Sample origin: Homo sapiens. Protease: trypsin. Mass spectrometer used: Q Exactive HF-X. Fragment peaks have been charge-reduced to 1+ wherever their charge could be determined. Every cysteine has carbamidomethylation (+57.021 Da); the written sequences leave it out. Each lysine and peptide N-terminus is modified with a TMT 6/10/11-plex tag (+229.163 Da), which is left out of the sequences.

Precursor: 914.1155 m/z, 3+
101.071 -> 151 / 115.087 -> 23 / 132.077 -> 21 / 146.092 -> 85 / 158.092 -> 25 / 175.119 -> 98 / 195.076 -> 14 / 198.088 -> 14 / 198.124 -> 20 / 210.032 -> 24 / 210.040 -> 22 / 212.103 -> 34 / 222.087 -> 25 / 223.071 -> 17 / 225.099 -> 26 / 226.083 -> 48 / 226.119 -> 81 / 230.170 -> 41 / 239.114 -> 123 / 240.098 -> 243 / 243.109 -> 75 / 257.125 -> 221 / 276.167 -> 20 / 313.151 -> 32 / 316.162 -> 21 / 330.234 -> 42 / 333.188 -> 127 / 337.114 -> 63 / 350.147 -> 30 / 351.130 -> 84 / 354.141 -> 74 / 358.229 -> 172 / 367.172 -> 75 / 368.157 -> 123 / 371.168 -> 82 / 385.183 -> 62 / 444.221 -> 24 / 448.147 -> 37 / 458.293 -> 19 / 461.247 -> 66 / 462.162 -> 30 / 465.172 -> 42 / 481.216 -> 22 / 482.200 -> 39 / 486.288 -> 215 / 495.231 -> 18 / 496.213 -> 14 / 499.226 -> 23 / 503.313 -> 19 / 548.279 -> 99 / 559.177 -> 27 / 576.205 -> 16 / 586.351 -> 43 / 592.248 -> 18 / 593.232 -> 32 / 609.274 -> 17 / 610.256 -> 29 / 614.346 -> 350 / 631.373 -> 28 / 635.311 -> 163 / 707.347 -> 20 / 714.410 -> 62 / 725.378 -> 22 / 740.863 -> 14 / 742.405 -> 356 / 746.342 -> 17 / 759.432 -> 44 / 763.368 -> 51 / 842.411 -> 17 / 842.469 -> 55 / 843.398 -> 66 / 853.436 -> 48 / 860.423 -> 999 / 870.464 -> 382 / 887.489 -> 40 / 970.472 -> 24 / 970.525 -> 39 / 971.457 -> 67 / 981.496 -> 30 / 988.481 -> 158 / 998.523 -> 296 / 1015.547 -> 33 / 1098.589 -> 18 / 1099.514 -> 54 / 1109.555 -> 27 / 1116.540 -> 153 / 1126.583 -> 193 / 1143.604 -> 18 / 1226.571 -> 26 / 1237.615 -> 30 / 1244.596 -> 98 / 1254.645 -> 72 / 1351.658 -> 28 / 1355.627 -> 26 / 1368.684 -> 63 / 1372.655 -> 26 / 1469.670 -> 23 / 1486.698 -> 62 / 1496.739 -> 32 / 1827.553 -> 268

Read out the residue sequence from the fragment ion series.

The 3+ precursor at m/z 914.1155 corresponds to a neutral mass of 2739.325 Da.

From a start of water plus a proton (19.018), the y ions read from the C-terminal end:
y1 175.119: +156.101 = R
y2 276.167: +101.048 = T
y3 333.188: +57.021 = G
y4 461.247: +128.059 = Q
y5 548.279: +87.032 = S
y6 635.311: +87.032 = S
y7 763.368: +128.057 = Q
y8 860.423: +97.055 = P
y9 988.481: +128.058 = Q
y10 1116.540: +128.059 = Q
y11 1244.596: +128.056 = Q
y12 1372.655: +128.059 = Q
y13 1486.698: +114.043 = N
The gap from the last y ion to the whole peptide (MH+) is 1253.63, which corresponds to a gap, left open

The b series is read from the N-terminus and starts from a proton (1.007):
b1 358.229: +357.222 = Q with the terminal +229.16
b2 486.288: +128.059 = Q
b3 614.346: +128.058 = Q
b4 742.405: +128.059 = Q
b5 870.464: +128.059 = Q
b6 998.523: +128.059 = Q
b7 1126.583: +128.060 = Q
b8 1254.645: +128.062 = Q
b9 1368.684: +114.039 = N
b10 1496.739: +128.055 = Q

The matched peptide reads QQQQQQQQNQQQQPQSSQGTR and has a calculated mass of 2739.324 Da.

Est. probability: 0.99
Peak assignments:
  101.071 imm(Q)
  158.092 y1-NH3+
  175.119 y1+
  198.124 internal QP-CO
  226.119 internal QP
  230.170 intact tag
  243.109 internal QN
  257.125 internal QQ
  276.167 y2+
  313.151 internal PQS
  316.162 y3-NH3+
  330.234 a1+
  333.188 y3+
  358.229 b1+
  371.168 internal QQN
  385.183 internal QQQ
  444.221 y4-NH3+
  458.293 a2+
  461.247 y4+
  486.288 b2+
  499.226 internal QQQN
  548.279 y5+
  586.351 a3+
  614.346 b3+
  635.311 y6+
  714.410 a4+
  725.378 b4-NH3+
  742.405 b4+
  746.342 y7-NH3+
  763.368 y7+
  842.411 y8-H2O+
  842.469 a5+
  843.398 y8-NH3+
  853.436 b5-NH3+
  860.423 y8+
  870.464 b5+
  970.472 y9-H2O+
  970.525 a6+
  971.457 y9-NH3+
  981.496 b6-NH3+
  988.481 y9+
  998.523 b6+
  1098.589 a7+
  1099.514 y10-NH3+
  1109.555 b7-NH3+
  1116.540 y10+
  1126.583 b7+
  1237.615 b8-NH3+
  1244.596 y11+
  1254.645 b8+
  1351.658 b9-NH3+
  1355.627 y12-NH3+
  1368.684 b9+
  1372.655 y12+
  1469.670 y13-NH3+
  1486.698 y13+
  1496.739 b10+